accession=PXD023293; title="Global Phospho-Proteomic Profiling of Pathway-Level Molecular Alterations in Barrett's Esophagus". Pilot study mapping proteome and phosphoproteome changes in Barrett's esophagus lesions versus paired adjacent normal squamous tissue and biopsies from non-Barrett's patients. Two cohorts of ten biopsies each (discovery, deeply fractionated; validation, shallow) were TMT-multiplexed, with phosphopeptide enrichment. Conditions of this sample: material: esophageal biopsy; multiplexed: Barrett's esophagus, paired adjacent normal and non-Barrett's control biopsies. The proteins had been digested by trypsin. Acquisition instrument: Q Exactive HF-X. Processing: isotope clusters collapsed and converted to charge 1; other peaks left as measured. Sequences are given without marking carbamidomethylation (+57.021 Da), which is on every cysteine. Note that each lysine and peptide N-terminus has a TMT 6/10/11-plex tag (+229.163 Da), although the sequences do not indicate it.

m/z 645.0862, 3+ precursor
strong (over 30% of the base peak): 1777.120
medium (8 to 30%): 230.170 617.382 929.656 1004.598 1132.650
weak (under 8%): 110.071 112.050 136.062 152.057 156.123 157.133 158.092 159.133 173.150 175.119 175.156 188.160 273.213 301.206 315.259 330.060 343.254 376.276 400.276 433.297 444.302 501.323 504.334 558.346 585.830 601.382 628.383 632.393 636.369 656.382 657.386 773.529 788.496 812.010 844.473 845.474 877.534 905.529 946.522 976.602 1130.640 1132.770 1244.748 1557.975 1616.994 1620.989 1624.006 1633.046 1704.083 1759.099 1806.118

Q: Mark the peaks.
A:
376.276 y1 +K
929.656 y4 +PVK
1633.046 y8
301.206 b1 +A
905.529 b4 +SCK
1004.598 b5 +V
1557.975 b8 +PVK
273.213 a1
877.534 a4
976.602 a5
230.170 intact tag

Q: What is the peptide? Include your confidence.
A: ASCKVPVKK
ID confidence: 0.95
Alternative assignments: -